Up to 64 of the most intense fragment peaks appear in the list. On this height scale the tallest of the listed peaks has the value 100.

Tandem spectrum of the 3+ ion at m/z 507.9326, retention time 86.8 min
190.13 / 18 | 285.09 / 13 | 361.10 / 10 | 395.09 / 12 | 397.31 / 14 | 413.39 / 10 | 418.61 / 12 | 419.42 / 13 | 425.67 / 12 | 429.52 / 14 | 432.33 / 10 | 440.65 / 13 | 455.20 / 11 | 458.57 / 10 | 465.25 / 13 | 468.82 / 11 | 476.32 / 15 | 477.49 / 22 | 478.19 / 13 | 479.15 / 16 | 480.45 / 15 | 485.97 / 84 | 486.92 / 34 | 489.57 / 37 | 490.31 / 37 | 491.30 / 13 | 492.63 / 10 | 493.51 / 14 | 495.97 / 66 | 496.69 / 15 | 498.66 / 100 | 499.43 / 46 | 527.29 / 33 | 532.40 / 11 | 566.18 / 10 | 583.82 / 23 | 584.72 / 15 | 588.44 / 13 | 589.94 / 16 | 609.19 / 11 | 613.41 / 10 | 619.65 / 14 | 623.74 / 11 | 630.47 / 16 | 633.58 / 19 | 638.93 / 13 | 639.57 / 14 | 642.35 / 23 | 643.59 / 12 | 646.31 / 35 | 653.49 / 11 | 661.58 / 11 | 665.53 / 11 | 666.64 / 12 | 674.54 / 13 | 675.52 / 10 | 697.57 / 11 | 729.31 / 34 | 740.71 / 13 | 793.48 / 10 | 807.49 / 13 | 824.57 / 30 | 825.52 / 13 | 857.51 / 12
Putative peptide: RVYLNFSDPWPK (secure)
Elemental formula: C73H104N18O18
Precursor mass error: -1.1 ppm
Share of listed intensity explained: 27%
Organism: Bacillus subtilis
Observed mass: 1520.776 Da
Fragment ions:
397.31  b6(2+)
440.65  b7(2+)
495.97  y8(2+)
498.66  b8(2+)
527.29  y4
532.40  b4
642.35  y5
646.31  b5
729.31  y6
793.48  b6

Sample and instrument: The sample is from Bacillus subtilis subsp. subtilis str. 168. Sample conditions: strain: 168 trp+; material: cells; extract: Lys-C digest; method: LTQ Orbitrap Elite, CID. Acquired with CID fragmentation. MS2 resolution: low (0.5 m/z tolerance).